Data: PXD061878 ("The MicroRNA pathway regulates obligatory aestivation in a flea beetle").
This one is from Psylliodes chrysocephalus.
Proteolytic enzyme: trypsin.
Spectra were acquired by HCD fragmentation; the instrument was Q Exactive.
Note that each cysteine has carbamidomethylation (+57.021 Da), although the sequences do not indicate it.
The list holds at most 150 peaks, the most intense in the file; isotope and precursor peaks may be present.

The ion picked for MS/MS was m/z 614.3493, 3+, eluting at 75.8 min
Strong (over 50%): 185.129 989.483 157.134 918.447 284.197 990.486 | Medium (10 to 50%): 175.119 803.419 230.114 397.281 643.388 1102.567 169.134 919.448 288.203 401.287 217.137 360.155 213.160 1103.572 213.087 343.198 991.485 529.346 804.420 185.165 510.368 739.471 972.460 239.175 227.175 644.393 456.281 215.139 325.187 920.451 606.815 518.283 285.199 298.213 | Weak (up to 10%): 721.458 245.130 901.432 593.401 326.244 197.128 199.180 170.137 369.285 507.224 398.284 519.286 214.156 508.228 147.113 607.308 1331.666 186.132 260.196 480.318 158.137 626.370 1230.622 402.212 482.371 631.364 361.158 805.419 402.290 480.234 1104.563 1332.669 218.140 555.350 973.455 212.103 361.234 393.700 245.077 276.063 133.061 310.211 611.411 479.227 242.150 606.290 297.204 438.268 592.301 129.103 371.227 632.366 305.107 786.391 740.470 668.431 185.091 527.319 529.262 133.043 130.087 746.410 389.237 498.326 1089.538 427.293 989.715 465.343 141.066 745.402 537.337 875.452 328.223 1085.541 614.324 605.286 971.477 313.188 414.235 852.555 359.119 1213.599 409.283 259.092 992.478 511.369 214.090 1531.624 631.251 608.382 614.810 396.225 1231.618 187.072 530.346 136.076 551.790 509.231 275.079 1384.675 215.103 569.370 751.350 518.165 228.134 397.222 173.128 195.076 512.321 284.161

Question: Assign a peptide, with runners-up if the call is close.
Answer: {"ALVLLTQLADCNQLLR": 0.99}

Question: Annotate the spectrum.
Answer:
- 175.12: y1
- 288.20: y2
- 401.29: y3
- 529.35: y4
- 643.39: y5
- 803.42: y6
- 402.21: y6(2+)
- 918.45: y7
- 989.48: y8
- 1102.57: y9
- 551.79: y9(2+)
- 1230.62: y10
- 1331.67: y11
- 185.13: b2
- 284.20: b3
- 397.28: b4
- 510.37: b5
- 611.41: b6
- 739.47: b7
- 852.56: b8
- 512.32: y4-NH3
- 786.39: y6-NH3
- 393.70: y6-NH3(2+)
- 971.48: y8-H2O
- 972.46: y8-NH3
- 1085.54: y9-NH3
- 1213.60: y10-NH3
- 606.82: y10-H2O(2+)
- 607.31: y10-NH3(2+)
- 593.40: b6-H2O
- 721.46: b7-H2O
- 157.13: a2
- 369.29: a4
- 482.37: a5
- 185.17: internal LV-CO
- 187.07: internal AD
- 197.13: internal LT-H2O
- 199.18: internal LL-CO
- 212.10: internal TQ-H2O
- 213.16: internal LV
- 214.16: internal QL-CO
- 215.14: internal LT
- 227.18: internal LL
- 230.11: internal TQ
- 242.15: internal QL
- 275.08: internal CN
- 276.06: internal DC
- 310.21: internal LLT-H2O
- 313.19: internal QLA
- 325.19: internal LTQ-H2O
- 326.24: internal LVL
- 328.22: internal LLT
- 343.20: internal LTQ
- 414.24: internal TQLA
- 427.29: internal VLLT
- 456.28: internal LLTQ
- 518.17: internal DCNQ
- 133.04: imm. C(cam)
- 158.14: a2 M+1
- 186.13: b2 M+1
- 285.20: b3 M+1
- 398.28: b4 M+1
- 402.29: y3 M+1
- 511.37: b5 M+1
- 530.35: y4 M+1
- 644.39: y5 M+1
- 740.47: b7 M+1
- 804.42: y6 M+1
- 805.42: y6 M+2
- 919.45: y7 M+1
- 920.45: y7 M+2
- 990.49: y8 M+1
- 991.49: y8 M+2
- 1103.57: y9 M+1
- 1231.62: y10 M+1
- 1332.67: y11 M+1
Apparently also in the isolation window: LMPDFFVDENLEEIK (3+, m/z 613.63): y1 147.11, b2 245.13, y2 260.20, y3 389.24, y4 518.28, y5 631.36, b6 751.35